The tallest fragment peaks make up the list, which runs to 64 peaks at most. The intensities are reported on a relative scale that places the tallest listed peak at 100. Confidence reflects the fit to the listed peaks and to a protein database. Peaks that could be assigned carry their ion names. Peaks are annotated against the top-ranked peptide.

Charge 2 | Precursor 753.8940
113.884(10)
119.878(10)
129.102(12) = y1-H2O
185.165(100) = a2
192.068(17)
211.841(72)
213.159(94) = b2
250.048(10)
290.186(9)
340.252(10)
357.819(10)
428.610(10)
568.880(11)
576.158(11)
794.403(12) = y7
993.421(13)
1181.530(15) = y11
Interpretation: IVINGTDVTGFNEK (possible)

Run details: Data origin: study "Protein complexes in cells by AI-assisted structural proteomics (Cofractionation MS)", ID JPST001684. Derived from Bacillus subtilis subsp. subtilis str. 168. Sample details: strain: 168. Peptides were generated by digestion with trypsin. The instrument used was Q Exactive.